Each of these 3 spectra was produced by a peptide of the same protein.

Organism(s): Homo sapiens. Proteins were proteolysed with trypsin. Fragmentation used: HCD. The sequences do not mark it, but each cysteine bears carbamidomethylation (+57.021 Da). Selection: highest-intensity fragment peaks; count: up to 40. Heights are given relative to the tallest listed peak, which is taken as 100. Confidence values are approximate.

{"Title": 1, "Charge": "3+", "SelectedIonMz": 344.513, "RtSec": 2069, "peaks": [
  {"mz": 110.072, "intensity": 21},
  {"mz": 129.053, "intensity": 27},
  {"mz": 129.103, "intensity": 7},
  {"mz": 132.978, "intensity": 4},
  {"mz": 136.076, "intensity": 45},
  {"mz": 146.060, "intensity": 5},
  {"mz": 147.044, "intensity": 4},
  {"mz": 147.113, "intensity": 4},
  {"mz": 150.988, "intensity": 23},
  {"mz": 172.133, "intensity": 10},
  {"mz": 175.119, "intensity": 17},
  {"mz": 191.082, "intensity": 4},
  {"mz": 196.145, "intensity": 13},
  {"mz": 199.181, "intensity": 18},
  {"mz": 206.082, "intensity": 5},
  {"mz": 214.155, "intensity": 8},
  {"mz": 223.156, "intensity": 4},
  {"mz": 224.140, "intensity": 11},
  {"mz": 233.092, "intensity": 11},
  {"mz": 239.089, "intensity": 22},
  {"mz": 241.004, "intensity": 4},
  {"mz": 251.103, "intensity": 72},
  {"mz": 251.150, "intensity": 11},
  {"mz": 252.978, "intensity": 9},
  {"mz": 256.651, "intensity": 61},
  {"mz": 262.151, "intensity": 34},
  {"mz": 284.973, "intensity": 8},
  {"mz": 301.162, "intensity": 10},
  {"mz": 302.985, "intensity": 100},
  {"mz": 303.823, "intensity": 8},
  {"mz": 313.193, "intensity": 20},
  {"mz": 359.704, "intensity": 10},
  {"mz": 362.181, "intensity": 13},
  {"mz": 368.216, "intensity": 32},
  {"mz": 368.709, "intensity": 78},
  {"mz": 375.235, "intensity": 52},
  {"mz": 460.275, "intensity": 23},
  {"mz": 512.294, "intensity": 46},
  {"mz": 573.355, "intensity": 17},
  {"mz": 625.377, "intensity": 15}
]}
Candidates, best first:
1) DYQLHISR, high
Ions assigned: H immonium 110.072; Y immonium 136.076; y1 175.119; internal LH-CO 223.156; a2 251.103; internal LH 251.150; y4++ 256.651; y2 262.151; y5++ 313.193; y6-H2O++ 368.216; y6-NH3++ 368.709; y3 375.235; y4 512.294; y5 625.377

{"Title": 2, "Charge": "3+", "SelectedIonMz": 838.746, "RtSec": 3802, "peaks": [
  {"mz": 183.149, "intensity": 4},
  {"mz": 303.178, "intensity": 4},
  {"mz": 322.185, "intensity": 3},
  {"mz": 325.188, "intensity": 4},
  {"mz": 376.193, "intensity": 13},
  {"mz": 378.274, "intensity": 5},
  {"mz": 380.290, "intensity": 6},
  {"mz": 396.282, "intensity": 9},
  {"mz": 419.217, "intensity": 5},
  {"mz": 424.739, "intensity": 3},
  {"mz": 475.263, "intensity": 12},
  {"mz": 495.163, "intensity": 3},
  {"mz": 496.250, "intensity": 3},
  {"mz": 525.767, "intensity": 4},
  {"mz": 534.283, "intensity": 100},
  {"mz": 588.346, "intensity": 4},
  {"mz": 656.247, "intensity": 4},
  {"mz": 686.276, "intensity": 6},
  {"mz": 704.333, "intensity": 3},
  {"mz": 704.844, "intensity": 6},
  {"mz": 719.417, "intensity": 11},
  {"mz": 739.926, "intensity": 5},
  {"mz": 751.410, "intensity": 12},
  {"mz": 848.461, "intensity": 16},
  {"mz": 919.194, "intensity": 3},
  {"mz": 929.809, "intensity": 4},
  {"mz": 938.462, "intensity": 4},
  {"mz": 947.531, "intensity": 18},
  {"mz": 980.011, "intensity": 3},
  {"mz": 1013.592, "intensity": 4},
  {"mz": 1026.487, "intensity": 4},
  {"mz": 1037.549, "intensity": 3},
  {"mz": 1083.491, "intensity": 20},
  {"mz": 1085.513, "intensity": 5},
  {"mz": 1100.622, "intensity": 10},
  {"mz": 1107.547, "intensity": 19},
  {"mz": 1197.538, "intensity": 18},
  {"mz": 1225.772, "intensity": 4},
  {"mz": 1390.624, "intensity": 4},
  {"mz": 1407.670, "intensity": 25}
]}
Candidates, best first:
1) AIHGLQVEVCPLNGCDYIVSNR, high
Ions assigned: b3 322.185; internal PLN 325.188; y3 376.193; b8++ 424.739; y4 475.263; y5 588.346; y12++ 704.333; b7 719.417; y6 751.410; b8 848.461; b9 947.531; y9 1083.491; b10 1107.547; y10 1197.538; y12-NH3 1390.624; y12 1407.670

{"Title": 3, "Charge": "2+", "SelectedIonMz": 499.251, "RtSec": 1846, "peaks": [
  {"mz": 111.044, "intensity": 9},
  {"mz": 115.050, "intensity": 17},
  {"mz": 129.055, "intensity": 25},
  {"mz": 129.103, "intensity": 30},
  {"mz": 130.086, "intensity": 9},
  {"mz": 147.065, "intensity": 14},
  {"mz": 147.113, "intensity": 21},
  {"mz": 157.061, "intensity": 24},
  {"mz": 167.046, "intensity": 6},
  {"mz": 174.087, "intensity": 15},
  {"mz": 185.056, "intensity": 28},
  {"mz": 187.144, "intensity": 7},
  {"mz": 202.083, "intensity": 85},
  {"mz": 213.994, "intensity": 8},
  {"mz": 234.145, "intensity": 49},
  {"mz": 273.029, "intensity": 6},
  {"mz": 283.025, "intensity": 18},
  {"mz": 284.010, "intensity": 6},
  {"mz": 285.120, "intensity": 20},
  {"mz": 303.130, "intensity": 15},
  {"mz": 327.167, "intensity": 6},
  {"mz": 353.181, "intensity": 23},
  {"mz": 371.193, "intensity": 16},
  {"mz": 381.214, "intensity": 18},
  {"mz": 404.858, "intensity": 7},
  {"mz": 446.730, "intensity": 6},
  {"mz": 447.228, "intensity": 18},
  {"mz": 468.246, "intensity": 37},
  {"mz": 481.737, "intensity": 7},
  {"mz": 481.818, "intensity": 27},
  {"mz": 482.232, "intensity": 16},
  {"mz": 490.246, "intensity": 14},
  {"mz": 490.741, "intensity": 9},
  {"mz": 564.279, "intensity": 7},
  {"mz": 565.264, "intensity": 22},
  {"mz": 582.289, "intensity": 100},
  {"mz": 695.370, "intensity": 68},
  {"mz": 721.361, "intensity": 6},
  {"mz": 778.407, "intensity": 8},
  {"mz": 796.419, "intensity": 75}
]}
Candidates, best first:
1) SNTLNSFSK, high
Ions assigned: y1-H2O 129.103; y1-NH3 130.086; y1 147.113; a2 174.087; b2-NH3 185.056; b2 202.083; y2 234.145; b3-H2O 285.120; b3 303.130; y3 381.214; y8-H2O++ 446.730; y4 468.246; precursor-H2O++ 490.246; precursor-NH3++ 490.741; y5-H2O 564.279; y5-NH3 565.264; y5 582.289; y6 695.370; y7-H2O 778.407; y7 796.419

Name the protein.
Fanconi anemia group M protein (FANCM, Q8IYD8).